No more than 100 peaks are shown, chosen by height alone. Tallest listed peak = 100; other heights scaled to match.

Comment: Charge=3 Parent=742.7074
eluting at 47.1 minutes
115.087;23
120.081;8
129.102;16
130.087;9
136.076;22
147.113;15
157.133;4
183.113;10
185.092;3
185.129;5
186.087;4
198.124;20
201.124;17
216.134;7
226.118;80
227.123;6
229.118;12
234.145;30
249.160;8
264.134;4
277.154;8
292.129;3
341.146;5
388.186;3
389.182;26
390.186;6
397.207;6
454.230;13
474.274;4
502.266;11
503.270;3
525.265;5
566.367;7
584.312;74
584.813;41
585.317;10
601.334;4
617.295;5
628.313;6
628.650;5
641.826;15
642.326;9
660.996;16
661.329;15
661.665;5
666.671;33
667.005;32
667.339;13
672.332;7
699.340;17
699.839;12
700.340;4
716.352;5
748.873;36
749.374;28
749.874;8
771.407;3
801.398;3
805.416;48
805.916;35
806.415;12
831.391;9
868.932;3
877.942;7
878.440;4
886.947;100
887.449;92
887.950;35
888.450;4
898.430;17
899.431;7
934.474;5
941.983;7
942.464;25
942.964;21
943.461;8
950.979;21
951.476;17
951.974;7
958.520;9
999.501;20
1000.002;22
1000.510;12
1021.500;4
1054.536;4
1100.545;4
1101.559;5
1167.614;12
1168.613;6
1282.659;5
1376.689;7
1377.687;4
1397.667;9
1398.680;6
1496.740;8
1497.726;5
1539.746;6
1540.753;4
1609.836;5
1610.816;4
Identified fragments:
y1 +K	147.113
y2 +S	234.145
y3 +Y	397.207
y5 +AG	525.265
y6 +F	672.332
y8 +PE	898.430
y9 +R	1054.536
y10 +L	1167.614
y10^2+	584.312
y11^2+ +D	641.826
y12 +D	1397.667
y12^2+	699.340
y13 +V	1496.740
y13^2+	748.873
y14 +L	1609.836
y14^2+	805.416
y16^2+ +QY	950.979
y17^2+ +P	999.501
y17^3+	666.671
b2 +LD	229.118
b4 +PQ	454.230
b5 +Y	617.295
b15^2+	886.947
y1-H2O	129.102
y1-NH3	130.087
y2-H2O	216.134
y16-NH3^2+	942.464
b15-H2O^2+	877.942
a2	201.124
PQ-CO internal	198.124
PQ internal	226.118
YL-CO internal	249.160
QY-CO internal	264.134
YL internal	277.154
QY internal	292.129
DPQ internal	341.146
PQY internal	389.182
PQYL internal	502.266
PQYLV internal	601.334
F immonium	120.081
Y immonium	136.076
PQ internal iso1	227.123
PQY internal iso1	390.186
PQYL internal iso1	503.270
y10^2+ iso1	584.813
y10^2+ iso2	585.317
y11^2+ iso1	642.326
y17^3+ iso1	667.005
y17^3+ iso2	667.339
y12^2+ iso1	699.839
y12^2+ iso2	700.340
y13^2+ iso1	749.374
y13^2+ iso2	749.874
y14^2+ iso1	805.916
y14^2+ iso2	806.415
b15-H2O^2+ iso1	878.440
b15^2+ iso1	887.449
b15^2+ iso2	887.950
b15^2+ iso3	888.450
y8 iso1	899.431
y16-NH3^2+ iso1	942.964
y16-NH3^2+ iso2	943.461
y16^2+ iso1	951.476
y16^2+ iso2	951.974
y17^2+ iso1	1000.002
y17^2+ iso2	1000.510
y10 iso1	1168.613
y12 iso1	1398.680
Proposed sequence: LDPQYLVDDLRPEFAGYSK
Assignment confidence: near certain
Mods: none
Monoisotopic mass: 2225.1004 Da
Share of listed intensity explained: 86%
Bonds covered: 16 of 18
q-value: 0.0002
From protein: Small ribosomal subunit protein RACK1 (ASC1, P38011)
Taxon: Saccharomyces cerevisiae
Precursor neutral mass: 2225.100 Da
Cleavage: one end was not made by the enzyme

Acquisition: Species of origin: Saccharomyces cerevisiae. The study asks how glucose availability, via the Ras-cAMP-PKA pathway, regulates histone H3K4 trimethylation through phosphorylation of the demethylase Jhd2 by the PKA subunit Tpk2. Affinity purification-mass spectrometry of tagged Jhd2 and Tpk2 from yeast was used to find interacting proteins and to map Jhd2 phosphorylation sites (S321, S340). Experimental condition: material: affinity-purified protein complexes from cell lysate; medium: YPD rich medium; time: grown to OD600 1.0; extract: anti-FLAG or IgG bead affinity purification, on-bead trypsin digest. The protein sample was treated with trypsin for digestion. Spectra from Q Exactive HF, fragmentation method HCD.